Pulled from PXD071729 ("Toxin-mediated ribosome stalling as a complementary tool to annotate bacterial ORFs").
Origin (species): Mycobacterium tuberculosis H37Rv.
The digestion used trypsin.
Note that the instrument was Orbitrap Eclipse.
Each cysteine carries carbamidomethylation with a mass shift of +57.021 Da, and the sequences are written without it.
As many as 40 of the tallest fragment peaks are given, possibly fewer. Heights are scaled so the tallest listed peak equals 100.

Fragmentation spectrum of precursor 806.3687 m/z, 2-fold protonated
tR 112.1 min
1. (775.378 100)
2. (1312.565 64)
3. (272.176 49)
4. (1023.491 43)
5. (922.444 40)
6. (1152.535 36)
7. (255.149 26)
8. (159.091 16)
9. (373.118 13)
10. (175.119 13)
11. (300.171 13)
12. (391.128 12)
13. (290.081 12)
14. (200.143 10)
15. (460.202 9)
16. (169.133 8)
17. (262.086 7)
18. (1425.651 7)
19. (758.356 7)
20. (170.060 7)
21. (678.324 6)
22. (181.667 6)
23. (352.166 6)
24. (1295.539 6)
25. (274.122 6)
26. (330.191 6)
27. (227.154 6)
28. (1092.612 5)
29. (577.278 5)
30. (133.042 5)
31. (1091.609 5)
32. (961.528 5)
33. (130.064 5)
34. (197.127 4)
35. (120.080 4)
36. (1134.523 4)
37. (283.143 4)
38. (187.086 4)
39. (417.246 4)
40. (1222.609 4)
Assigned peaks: y1 175.119 | y3 417.246 | y4 577.278 | y5 678.324 | y6 775.378 | y7 922.444 | y8 1023.491 | y9 1152.535 | y10 1312.565 | y11 1425.651 | b2 300.171 | b3 460.202 | y6-NH3 758.356 | y9-H2O 1134.523 | y10-NH3 1295.539 | a2 272.176 | int. TC 262.086 | int. LC 274.122 | int. CE 290.081 | int. CET-H2O 373.118 | int. CET 391.128 | imm(F) 120.080 | imm(C(cam)) 133.042 | imm(W) 159.091
Call: WLCETFPTCLER
ID confidence: very strong, 99%
Modifications: only the fixed ones
Monoisotopic mass: 1610.7221 Da
Cleavages seen: 10 of 11
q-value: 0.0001
Source protein: Putative acetolactate synthase large subunit IlvX (ilvX, O53554)
Location: 225-236
Observed mass: 1610.723 Da